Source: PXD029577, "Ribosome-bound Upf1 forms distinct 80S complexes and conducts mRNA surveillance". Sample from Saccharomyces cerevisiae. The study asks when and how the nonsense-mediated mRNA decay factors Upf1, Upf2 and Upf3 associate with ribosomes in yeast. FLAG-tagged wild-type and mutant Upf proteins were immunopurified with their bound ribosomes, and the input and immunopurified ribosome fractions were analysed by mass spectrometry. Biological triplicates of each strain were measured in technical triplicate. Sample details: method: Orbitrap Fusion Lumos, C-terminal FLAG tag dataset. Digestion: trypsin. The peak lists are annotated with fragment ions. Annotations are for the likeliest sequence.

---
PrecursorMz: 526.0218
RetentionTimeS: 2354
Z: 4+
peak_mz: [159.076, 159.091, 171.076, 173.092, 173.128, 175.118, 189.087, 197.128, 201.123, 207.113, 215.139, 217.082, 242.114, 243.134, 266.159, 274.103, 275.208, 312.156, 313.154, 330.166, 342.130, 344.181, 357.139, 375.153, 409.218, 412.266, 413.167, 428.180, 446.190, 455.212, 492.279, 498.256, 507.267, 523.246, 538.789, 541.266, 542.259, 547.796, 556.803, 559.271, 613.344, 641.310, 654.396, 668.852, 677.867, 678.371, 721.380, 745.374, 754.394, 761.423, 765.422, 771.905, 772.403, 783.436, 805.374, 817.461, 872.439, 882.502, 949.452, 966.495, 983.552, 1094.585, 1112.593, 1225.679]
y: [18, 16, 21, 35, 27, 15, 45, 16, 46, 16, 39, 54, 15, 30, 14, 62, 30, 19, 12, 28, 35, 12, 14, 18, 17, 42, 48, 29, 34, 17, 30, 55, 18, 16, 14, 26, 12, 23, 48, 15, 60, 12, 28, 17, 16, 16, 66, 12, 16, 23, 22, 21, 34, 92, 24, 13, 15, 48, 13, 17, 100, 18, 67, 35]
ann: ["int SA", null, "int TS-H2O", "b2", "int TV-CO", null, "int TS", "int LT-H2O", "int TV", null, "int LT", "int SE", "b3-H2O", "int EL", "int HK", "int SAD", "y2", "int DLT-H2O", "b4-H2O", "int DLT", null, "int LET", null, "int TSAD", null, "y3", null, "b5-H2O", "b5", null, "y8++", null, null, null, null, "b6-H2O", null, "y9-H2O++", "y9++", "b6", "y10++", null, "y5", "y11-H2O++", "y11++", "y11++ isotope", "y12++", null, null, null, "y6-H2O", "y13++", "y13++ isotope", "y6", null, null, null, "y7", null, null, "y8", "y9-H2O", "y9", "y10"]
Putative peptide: ATSADLTSELETVEELHKK
Certainty: 99%
Calculated mass: 2100.0586 Da; Bond coverage: 13 of 18; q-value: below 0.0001; Protein: Inner nuclear membrane protein HEH2 (HEH2, Q03281); Species: Saccharomyces cerevisiae; Observed mass: 2100.058 Da; Order not fixed by the main ion series: A1-T2, S3-D5, E15-L16